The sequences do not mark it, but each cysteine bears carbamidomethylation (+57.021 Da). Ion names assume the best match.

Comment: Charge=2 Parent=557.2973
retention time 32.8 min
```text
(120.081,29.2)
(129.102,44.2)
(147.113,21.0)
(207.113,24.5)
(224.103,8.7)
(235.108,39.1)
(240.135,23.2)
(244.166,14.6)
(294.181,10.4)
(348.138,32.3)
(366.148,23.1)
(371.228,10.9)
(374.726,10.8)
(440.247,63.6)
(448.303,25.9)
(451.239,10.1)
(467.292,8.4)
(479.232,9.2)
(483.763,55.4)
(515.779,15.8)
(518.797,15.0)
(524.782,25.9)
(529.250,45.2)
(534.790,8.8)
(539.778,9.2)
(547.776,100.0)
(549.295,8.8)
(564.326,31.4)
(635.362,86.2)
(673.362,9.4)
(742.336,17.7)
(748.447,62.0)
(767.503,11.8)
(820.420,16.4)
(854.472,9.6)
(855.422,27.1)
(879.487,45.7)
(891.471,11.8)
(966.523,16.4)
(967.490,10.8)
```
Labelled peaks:
147.113 y1+ +K
294.181 y2+ +F
564.326 y4+ +NR
635.362 y5+ +A
748.447 y6+ +L
374.726 y6++
879.487 y7+ +M
440.247 y7++
966.523 y8+ +S
483.763 y8++
235.108 b2+ +FS
366.148 b3+ +M
479.232 b4+ +L
820.420 b7+ +ANR
967.490 b8+ +F
129.102 y1-H2O+
348.138 b3-H2O+
207.113 a2+
451.239 a4+
120.081 imm F
Interpretation: FSMLANRFK
Reliability: near certain, 99%
Theoretical neutral mass: 1112.5801 Da; Error: -0.0 ppm; Bonds covered: 7 of 8; Measured neutral mass: 1112.580 Da

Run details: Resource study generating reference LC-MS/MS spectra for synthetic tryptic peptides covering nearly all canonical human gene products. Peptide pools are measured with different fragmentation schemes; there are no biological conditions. Recorded for this sample: run type: standard. Fragment ions were generated by HCD. These are synthetic peptides, not a digest.